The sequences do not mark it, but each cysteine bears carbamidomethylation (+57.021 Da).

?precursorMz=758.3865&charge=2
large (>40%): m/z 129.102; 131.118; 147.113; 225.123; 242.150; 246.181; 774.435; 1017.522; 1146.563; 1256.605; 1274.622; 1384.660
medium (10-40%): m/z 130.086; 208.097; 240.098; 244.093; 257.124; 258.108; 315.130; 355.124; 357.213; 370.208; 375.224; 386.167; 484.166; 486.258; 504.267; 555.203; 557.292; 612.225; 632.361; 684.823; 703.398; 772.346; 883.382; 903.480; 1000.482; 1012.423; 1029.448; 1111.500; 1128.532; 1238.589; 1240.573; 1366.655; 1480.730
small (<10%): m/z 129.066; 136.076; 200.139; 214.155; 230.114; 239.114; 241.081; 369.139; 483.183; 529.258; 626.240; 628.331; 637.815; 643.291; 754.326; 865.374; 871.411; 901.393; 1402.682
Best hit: IQQENEAAKEEVK, 0.99
Molecular formula: C63H106N18O25; Intensity explained: 70%; Cleavages seen: 12 of 12; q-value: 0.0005; Neutral mass: 1514.758 Da; Order not shown by the fragments: none
Fragment assignments: 129.102 -> y1-18; 130.086 -> y1-17; 147.113 -> y1; 200.139 -> internal-AK; 214.155 -> a2; 225.123 -> b2-17; 230.114 -> internal-QE-28; 240.098 -> internal-QE-18; 242.150 -> b2; 244.093 -> internal-EN; 246.181 -> y2; 257.124 -> internal-QQ; 258.108 -> internal-QE; 315.130 -> internal-NEA; 357.213 -> y3-18; 370.208 -> b3; 375.224 -> y3; 386.167 -> internal-QQE; 486.258 -> y4-18; 504.267 -> y4; 632.361 -> y5; 637.815 -> y11^2+; 703.398 -> y6; 774.435 -> y7; 903.480 -> y8; 1017.522 -> y9; 1146.563 -> y10; 1256.605 -> y11-18; 1274.622 -> y11; 1384.660 -> y12-18; 1402.682 -> y12

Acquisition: Species listed for the study: Spodoptera frugiperda and Trichoplusia ni. Sample details: strain: Sf21; material: cells; extract: tryptic peptides, high pH reversed-phase prefractionated; method: MaxQuant Andromeda peak list, HCD FTMS. Digest: trypsin. Charge deconvolution was applied to those fragments whose charge was readable.